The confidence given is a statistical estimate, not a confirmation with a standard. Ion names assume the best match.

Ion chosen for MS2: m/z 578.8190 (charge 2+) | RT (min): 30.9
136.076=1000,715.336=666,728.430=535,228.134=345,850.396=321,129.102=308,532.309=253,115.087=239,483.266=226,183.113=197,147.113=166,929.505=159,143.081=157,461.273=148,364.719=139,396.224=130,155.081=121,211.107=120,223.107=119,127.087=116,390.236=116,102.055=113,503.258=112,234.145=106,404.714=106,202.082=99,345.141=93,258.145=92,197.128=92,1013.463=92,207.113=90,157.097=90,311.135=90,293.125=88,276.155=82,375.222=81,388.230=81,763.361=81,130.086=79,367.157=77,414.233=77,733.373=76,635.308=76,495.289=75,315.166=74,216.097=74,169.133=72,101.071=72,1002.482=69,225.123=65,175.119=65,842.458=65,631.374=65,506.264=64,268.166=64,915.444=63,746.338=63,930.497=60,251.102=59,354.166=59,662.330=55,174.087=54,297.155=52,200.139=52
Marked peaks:
147.113: y1
234.145: y2
390.236: y4
461.273: y5
532.309: y6
631.374: y7
728.430: y8
364.719: y8(2+)
929.505: y10
228.134: b2
315.166: b3
129.102: y1-H2O
130.086: y1-NH3
258.145: y6-NH3(2+)
211.107: b2-NH3
297.155: b3-H2O
200.139: a2
268.166: internal-PVA
396.224: internal-PVAAG
495.289: internal-PVAAGV
First choice: LNSNPVAAGVSK (0.99)
Elemental formula: C49H85N15O17
Matched intensity: 35%
Cleavages seen: 9 of 11
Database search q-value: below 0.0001
Order taken from the database: L1-N2, G9-V10

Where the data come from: This sample is of Drosophila melanogaster origin. Proteins were digested with trypsin. Instrument: Q Exactive (fragmentation by HCD).